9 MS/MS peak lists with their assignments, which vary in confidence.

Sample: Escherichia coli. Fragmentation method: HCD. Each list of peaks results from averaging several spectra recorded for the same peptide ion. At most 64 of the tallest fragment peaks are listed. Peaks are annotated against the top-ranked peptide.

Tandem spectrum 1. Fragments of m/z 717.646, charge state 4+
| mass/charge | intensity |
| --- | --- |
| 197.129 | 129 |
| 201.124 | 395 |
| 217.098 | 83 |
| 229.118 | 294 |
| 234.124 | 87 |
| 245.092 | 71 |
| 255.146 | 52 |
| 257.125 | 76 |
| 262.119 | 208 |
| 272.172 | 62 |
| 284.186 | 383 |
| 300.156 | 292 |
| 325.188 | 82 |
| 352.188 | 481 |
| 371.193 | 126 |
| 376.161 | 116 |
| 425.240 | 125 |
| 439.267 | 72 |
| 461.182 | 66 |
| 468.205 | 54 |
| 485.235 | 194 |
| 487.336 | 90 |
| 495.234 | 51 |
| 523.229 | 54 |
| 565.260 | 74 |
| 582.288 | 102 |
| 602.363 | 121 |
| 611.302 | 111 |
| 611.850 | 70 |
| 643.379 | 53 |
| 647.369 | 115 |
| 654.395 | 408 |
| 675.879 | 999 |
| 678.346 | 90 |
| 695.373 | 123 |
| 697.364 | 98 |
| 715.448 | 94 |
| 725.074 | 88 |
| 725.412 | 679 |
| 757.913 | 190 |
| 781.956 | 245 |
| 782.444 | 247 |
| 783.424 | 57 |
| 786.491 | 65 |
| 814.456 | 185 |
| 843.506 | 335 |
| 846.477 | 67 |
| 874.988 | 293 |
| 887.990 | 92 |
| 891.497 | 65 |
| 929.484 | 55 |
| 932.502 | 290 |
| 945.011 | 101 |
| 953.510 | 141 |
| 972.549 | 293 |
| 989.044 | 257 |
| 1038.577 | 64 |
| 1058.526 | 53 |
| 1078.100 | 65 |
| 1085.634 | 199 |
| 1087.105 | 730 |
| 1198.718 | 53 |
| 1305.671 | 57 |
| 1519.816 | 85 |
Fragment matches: int(PV) at 197.129, a2 at 201.124, b2 at 229.118, y2-NH3 at 255.146, int(AAN) at 257.125, y2 at 272.172, b3 at 300.156, int(NPI) at 325.188, b4 at 371.193, int(PVLD) at 425.240, b5-NH3 at 468.205, b5 at 485.235, b6-NH3 at 565.260, b6 at 582.288, int(PVLDGE) at 611.302, y11^2+ at 611.850, y12^2+ at 647.369, y6 at 654.395, y13^2+ at 675.879, b7-NH3 at 678.346, b7 at 695.373, y21^3+ at 725.074, y14^2+ at 725.412, y15^2+ at 781.956, y15^2+ 13C at 782.444, y16^2+ at 846.477, y17^2+ at 874.988, b9 at 891.497, y18^2+ at 932.502, y9 at 953.510, y19^2+ at 989.044, y20^2+ at 1038.577, y21-H2O^2+ at 1078.100, y21^2+ at 1087.105, b13 at 1305.671
Candidate: DLAANPIPVLDGELVGALRPSDAPLTPR (0.99)

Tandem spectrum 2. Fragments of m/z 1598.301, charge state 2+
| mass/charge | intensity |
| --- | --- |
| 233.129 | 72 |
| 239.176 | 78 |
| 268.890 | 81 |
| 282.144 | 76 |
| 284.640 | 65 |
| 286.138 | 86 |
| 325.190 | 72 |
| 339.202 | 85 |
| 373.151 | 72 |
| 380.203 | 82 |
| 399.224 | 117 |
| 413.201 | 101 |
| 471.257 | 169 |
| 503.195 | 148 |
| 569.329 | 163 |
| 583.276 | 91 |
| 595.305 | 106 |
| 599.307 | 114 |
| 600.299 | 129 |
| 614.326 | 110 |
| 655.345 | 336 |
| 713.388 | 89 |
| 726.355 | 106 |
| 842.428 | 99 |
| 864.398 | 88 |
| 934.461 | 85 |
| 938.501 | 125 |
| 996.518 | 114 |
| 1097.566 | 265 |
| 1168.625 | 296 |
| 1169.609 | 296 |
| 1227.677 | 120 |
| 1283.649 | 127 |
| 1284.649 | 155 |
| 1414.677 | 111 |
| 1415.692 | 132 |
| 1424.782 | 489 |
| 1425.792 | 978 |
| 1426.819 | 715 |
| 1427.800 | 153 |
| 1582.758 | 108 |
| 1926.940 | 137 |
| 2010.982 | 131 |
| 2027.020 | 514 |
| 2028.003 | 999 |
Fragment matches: int(VEG) at 286.138, b4 at 399.224, int(PVSE) at 413.201, b6 at 569.329, y5 at 655.345, b9 at 842.428, y8 at 996.518, y9 at 1097.566, b12 at 1169.609, y10 at 1283.649, y10 13C at 1284.649, y11 at 1414.677, y11 13C at 1415.692, y17 at 2027.020, y17 13C at 2028.003
Candidate: AVVEGLEGSLN[Deamidated]VPVSETVMWTNNITYMLK (0.90)

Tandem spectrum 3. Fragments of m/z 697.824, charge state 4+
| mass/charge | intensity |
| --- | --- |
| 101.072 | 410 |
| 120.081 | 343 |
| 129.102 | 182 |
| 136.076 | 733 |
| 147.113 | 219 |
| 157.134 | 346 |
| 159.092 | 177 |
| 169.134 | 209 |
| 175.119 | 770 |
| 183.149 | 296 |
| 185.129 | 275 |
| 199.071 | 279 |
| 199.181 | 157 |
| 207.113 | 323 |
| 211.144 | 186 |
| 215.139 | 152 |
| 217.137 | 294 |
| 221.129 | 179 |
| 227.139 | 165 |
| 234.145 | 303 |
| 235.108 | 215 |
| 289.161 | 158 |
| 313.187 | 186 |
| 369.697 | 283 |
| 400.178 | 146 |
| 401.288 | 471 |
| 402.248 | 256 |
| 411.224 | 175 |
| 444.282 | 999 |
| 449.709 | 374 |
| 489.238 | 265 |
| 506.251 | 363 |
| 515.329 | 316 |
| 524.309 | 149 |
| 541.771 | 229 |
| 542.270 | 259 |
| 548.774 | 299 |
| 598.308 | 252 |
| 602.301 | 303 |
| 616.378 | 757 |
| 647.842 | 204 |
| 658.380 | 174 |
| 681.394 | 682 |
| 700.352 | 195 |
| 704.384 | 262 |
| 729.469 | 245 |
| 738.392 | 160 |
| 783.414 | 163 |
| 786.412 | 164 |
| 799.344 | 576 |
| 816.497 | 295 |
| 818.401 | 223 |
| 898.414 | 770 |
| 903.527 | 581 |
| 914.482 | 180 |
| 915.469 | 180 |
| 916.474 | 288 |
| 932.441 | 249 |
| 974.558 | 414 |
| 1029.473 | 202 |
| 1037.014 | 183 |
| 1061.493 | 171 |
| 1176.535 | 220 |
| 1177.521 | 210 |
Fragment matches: immonium Q at 101.072, immonium F at 120.081, y1-H2O at 129.102, immonium Y at 136.076, y1 at 147.113, immonium W at 159.092, a2 at 207.113, b2 at 235.108, y9 at 1029.473, y10 at 1176.535, y10 13C at 1177.521
Candidate: AYTFIWGM[Oxidation]VGENQVFDDMDHVAVK (0.55)

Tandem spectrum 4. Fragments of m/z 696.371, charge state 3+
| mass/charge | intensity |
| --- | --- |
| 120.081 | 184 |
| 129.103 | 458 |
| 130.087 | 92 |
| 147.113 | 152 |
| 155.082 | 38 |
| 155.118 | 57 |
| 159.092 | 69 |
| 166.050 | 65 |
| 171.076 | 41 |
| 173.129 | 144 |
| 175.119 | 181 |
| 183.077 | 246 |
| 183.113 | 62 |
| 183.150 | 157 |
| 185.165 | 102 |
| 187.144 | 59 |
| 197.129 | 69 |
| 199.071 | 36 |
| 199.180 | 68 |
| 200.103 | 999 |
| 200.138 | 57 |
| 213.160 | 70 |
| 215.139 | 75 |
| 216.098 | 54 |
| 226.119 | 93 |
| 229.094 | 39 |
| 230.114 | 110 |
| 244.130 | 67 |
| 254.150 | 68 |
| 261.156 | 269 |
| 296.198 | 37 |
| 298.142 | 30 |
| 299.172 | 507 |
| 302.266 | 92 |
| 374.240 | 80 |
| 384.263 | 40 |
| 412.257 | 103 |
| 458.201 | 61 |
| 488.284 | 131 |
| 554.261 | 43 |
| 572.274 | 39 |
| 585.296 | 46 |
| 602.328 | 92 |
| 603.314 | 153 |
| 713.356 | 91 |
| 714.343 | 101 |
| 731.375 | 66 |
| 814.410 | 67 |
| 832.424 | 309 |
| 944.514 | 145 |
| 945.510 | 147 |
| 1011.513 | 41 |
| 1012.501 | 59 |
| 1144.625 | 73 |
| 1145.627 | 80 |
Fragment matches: y1-H2O at 129.103, y1-NH3 at 130.087, y1 at 147.113, b2-NH3 at 183.077, int(VI-CO) at 185.165, int(IT-CO) at 187.144, int(IT-H2O) at 197.129, b2 at 200.103, int(VI) at 213.160, int(IT) at 215.139, int(NT) at 216.098, int(TQ) at 230.114, y2-NH3 at 244.130, y2 at 261.156, b3 at 299.172, y3 at 374.240, a4 at 384.263, b4 at 412.257, y4 at 488.284, y5 at 603.314, y6-NH3 at 714.343, y6 at 731.375, y7-H2O at 814.410, y7 at 832.424, y17^2+ at 944.514, y8 at 945.510, b10-H2O at 1011.513, b10-NH3 at 1012.501, y10 at 1145.627
Candidate: AQVINTN[Deamidated]SLSLITQN[Deamidated]NINK (0.55); alternatively AQVIN[Deamidated]TNSLSLITQN[Deamidated]NINK (0.40)

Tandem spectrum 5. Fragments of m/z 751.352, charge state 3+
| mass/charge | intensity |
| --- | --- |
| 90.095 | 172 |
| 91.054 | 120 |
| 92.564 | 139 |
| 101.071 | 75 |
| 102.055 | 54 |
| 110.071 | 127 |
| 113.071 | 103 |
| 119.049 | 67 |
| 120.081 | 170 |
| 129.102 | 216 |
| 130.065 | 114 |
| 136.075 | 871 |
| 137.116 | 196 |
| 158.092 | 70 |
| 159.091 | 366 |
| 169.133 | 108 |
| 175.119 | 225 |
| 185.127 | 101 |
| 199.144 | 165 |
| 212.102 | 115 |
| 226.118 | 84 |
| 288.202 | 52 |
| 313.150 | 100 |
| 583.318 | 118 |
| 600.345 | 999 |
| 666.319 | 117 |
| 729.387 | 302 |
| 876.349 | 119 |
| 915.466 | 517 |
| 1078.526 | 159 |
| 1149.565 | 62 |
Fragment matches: immonium Q at 101.071, immonium E at 102.055, immonium Y at 136.075, y1-NH3 at 158.092, immonium W at 159.091, y1 at 175.119, int(PN) at 212.102, b2-H2O at 226.118, y2 at 288.202, int(PNT) at 313.150, y5-NH3 at 583.318, y5 at 600.345, y6 at 729.387, b8 at 876.349, y7 at 915.466, y8 at 1078.526, y9 at 1149.565
Candidate: DKCEQSANINAYWEPNTLR (0.90)

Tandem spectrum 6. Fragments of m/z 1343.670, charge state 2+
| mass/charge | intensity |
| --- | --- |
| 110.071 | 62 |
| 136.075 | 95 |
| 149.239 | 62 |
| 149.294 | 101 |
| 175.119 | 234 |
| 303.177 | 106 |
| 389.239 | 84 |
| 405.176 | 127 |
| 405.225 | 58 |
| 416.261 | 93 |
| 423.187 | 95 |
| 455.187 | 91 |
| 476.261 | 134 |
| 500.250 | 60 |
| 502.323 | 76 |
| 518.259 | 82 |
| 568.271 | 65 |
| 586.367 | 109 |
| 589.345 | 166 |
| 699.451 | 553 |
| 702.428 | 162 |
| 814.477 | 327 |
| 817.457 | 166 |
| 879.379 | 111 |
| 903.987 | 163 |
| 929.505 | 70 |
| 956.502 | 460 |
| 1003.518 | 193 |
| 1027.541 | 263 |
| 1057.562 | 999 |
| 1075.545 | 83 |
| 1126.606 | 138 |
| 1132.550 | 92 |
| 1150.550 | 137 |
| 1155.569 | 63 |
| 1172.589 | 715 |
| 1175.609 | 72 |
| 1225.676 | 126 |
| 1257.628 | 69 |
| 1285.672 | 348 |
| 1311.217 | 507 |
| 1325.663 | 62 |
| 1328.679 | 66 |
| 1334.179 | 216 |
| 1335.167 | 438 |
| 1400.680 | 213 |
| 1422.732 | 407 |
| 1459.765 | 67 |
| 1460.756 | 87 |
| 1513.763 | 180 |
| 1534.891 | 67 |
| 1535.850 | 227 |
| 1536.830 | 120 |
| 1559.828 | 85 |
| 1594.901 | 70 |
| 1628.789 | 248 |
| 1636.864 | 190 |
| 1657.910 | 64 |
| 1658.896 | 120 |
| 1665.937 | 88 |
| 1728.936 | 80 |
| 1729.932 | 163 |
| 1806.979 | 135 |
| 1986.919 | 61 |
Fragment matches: immonium H at 110.071, immonium Y at 136.075, y1 at 175.119, y2 at 303.177, b4-H2O at 405.176, y3 at 416.261, b4 at 423.187, b5-H2O at 518.259, y5 at 586.367, y6 at 699.451, y7 at 814.477, y17^2+ at 903.987, y8 at 929.505, y10 at 1057.562, y11-NH3 at 1155.569, y11 at 1172.589, y23^2+ at 1257.628, y12 at 1285.672, y13 at 1422.732, y15 at 1636.864, y17 at 1806.979
Candidate: ATYSIN[Deamidated]NDGITLHLN[Deamidated]GADDLGLIQR (0.55); alternatively ATYSINN[Deamidated]DGITLHLN[Deamidated]GADDLGLIQR (0.45)

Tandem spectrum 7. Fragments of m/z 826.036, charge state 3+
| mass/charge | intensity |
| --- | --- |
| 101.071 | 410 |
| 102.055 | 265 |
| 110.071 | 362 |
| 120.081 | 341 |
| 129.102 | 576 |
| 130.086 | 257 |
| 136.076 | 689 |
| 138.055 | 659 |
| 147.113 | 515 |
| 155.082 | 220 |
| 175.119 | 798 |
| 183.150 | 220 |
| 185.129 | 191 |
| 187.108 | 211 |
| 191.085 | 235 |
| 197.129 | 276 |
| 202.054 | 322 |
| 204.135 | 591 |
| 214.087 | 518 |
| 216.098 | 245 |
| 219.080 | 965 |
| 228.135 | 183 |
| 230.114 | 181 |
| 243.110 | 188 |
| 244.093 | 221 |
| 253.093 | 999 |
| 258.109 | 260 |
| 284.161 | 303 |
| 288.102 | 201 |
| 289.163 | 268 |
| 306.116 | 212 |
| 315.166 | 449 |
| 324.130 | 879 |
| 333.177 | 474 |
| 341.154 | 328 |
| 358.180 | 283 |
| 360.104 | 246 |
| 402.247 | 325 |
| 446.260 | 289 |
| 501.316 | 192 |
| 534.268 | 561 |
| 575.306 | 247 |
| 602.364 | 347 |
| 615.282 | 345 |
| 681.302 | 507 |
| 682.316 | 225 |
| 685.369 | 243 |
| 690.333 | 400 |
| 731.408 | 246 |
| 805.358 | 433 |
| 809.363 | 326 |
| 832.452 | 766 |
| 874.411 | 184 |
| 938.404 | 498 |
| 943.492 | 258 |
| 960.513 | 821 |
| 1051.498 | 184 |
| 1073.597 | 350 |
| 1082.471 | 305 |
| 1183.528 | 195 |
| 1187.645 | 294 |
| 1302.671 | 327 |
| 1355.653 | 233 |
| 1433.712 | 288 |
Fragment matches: immonium Q at 101.071, immonium E at 102.055, immonium H at 110.071, y1-H2O at 129.102, y1-NH3 at 130.086, immonium Y at 136.076, y1 at 147.113, y2-NH3 at 187.108, y2 at 204.135, int(TGG) at 216.098, int(IN) at 228.135, int(QT) at 230.114, int(NQ) at 243.110, b2 at 253.093, int(QE) at 258.109, b3-H2O at 306.116, y3-H2O at 315.166, b3 at 324.130, y3 at 333.177, b6^2+ at 341.154, int(PLM[Oxidation]) at 358.180, int(N[Deamidated]DE) at 360.104, y4 at 446.260, b5 at 534.268, y5 at 575.306, int(PLM[Oxidation]QE) at 615.282, b6 at 681.302, b6 13C at 682.316, y6 at 690.333, y7 at 805.358, b7 at 809.363, b8-CH4SO at 874.411, b8 at 938.404, b9 at 1051.498, y10 at 1082.471
Candidate: DHAPLM[Oxidation]QEINQTGGYN[Deamidated]DEIEGK (0.99)

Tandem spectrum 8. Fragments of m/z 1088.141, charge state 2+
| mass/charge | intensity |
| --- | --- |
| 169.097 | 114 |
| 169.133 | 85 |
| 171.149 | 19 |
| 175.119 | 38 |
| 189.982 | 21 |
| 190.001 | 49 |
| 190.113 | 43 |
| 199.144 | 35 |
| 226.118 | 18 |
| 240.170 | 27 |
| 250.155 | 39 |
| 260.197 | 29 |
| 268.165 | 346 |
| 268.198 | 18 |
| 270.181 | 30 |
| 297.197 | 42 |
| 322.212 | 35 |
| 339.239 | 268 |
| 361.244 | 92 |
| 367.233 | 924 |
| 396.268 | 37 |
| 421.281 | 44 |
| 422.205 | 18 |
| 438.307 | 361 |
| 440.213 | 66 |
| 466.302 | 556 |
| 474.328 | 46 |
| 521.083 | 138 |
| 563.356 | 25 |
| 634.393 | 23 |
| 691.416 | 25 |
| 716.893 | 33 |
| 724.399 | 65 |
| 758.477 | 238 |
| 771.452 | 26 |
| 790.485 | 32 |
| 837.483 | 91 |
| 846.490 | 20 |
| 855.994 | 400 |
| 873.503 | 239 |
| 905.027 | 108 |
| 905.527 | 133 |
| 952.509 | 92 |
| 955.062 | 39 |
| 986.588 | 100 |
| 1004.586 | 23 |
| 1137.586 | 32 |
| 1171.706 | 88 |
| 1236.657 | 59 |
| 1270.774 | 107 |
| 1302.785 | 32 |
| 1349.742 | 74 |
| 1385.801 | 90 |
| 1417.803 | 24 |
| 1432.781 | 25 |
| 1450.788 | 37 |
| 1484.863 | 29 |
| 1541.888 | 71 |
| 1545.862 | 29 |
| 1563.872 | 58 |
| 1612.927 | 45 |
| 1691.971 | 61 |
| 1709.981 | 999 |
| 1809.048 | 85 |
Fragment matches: b2 at 169.097, int(VV-CO) at 171.149, int(VV) at 199.144, int(PAG) at 226.118, a3 at 240.170, b3-H2O at 250.155, b3 at 268.165, a4 at 339.239, b4 at 367.233, a5 at 438.307, int(PAGVD) at 440.213, b5 at 466.302, b6 at 563.356, b7 at 634.393, b8 at 691.416, y7 at 758.477, y15^2+ at 771.452, b9 at 790.485, y17-H2O^2+ at 846.490, y18^2+ at 905.027, y18^2+ 13C at 905.527, b11 at 1004.586, y11 at 1171.706, y12 at 1270.774, y13 at 1385.801, b15 at 1417.803, y14 at 1484.863, y15 at 1541.888, b16 at 1545.862, y16 at 1612.927, y17-H2O at 1691.971, y17 at 1709.981, y18 at 1809.048
Candidate: APVVVPAGVDVKIN[Deamidated]GQVITIKG (0.70); alternatively APVVVPAGVDVKIGN[Deamidated]QVITIKG (0.30)

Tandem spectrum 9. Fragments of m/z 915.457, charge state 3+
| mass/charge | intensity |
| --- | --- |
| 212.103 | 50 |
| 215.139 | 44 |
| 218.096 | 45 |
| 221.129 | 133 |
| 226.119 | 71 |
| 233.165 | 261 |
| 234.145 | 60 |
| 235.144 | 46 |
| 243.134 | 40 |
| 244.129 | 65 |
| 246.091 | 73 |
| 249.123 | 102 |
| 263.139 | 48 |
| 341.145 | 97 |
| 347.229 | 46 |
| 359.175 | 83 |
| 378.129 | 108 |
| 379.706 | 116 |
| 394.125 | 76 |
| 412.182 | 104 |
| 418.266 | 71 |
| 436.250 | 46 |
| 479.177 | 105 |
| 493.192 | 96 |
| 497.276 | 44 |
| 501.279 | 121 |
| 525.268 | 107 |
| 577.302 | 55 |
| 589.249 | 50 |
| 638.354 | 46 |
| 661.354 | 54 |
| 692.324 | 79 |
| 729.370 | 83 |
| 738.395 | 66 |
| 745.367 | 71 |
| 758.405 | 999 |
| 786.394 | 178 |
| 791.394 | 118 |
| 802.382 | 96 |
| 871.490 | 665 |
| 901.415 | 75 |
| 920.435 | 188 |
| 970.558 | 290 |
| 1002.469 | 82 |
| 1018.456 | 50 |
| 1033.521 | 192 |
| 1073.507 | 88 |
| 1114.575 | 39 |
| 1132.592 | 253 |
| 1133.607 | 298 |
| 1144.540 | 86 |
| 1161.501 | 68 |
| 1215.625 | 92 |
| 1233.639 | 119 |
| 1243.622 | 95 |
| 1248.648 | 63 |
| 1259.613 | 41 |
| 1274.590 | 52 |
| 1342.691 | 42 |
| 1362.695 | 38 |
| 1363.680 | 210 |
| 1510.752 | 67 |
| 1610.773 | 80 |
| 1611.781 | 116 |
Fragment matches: b2-H2O at 226.119, y2 at 234.145, b2 at 244.129, y3 at 347.229, int(FN[Deamidated]D) at 378.129, int(N[Deamidated]DY) at 394.125, y4 at 418.266, int(TFN[Deamidated]D) at 479.177, int(N[Deamidated]DYV) at 493.192, b5 at 577.302, b6 at 692.324, b7 at 791.394, b8 at 920.435, b9 at 1033.521, b10-H2O at 1114.575, b10 at 1132.592, b10 13C at 1133.607, b11-H2O at 1215.625, b11 at 1233.639, b12-H2O at 1362.695, b12-NH3 at 1363.680, b14 at 1610.773, b14 13C at 1611.781
Candidate: DKYGLDVELVTFN[Deamidated]DYVLPN[Deamidated]EALSK (0.99)